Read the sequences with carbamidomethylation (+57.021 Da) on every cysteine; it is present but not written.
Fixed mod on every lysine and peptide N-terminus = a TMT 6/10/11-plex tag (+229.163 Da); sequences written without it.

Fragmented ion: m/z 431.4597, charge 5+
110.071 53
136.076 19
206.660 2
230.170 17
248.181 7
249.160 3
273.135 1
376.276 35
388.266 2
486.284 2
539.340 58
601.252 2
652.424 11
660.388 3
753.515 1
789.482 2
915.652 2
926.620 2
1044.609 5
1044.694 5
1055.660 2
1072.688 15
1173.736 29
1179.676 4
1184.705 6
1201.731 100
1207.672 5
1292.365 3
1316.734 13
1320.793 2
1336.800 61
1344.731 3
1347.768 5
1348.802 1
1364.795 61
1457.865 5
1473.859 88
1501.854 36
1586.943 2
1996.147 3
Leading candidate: RISKEEYHLYK, near certain
Formula: C91[13C]12H164N21[15N]3O25
Monoisotopic mass: 2152.2613 Da
Precursor error: +0.4 ppm
Matched intensity: 90%
Cleavages seen: 6 of 10
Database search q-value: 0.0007
Source protein: Envoplakin (EVPL, Q92817)
Organism: Homo sapiens
Stretches of unproven order: R1-E5
Peak assignments: {"376.276": "y1", "539.340": "y2", "652.424": "y3", "789.482": "y4", "1072.688": "b5", "1201.731": "b6", "1364.795": "b7", "1501.854": "b8", "926.620": "b4-17", "1055.660": "b5-17", "1184.705": "b6-17", "1347.768": "b7-17", "1044.694": "a5", "1173.736": "a6", "1336.800": "a7", "1473.859": "a8", "110.071": "immonium H", "136.076": "immonium Y", "230.170": "intact tag"}

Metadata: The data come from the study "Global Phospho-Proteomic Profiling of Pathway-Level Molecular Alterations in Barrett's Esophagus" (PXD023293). Organism: Homo sapiens. Recorded for this sample: material: esophageal biopsy; multiplexed: Barrett's esophagus, paired adjacent normal and non-Barrett's control biopsies. The digestion used trypsin. The experiment used Q Exactive HF-X as its mass spectrometer. Where isotope peaks gave a fragment's charge, it was converted to its singly charged m/z.